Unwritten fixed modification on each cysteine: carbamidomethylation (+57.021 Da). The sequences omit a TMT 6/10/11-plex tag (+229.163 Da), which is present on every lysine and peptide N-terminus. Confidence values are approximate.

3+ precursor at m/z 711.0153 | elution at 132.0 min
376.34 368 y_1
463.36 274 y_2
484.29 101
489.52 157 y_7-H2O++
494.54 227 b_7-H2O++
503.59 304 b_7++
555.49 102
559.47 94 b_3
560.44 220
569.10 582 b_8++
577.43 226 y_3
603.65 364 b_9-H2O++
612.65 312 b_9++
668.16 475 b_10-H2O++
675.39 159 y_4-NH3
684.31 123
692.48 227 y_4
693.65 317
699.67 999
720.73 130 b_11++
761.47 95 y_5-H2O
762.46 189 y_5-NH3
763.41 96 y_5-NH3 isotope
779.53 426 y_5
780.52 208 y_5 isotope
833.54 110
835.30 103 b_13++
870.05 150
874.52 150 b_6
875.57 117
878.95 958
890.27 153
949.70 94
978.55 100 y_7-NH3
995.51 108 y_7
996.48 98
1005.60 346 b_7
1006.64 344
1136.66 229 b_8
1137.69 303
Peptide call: ISELDSMMSESDNSK
Assignment confidence: 99%
Lower-ranked matches: none close
Calculated monoisotopic mass: 2130.0226 Da
Mass error: +0.7 ppm
Intensity explained: 59%
Bonds covered: 10 of 14
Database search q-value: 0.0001
Source protein: ORC ubiquitin ligase 1 (OBI1, Q5W0B1)
Species: Homo sapiens
Measured neutral mass: 2130.024 Da
Order not fixed by the main ion series: I1-E3, L4-S6

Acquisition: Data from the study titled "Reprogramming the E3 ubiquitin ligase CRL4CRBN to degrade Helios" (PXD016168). The sample under study is from Homo sapiens. Sample details: run type: fraction series; strain: Jurkat; material: cells; health: T-cell acute lymphoblastic leukemia cell line; time: 4 hours; tmt channels: vehicle (DMSO) x3, ALV1 1 µM, ALV2 1 µM; fraction: 17. The protein sample was treated with trypsin for digestion. Measured on Orbitrap Fusion Lumos (CID). Fragment tolerance: 0.5 m/z.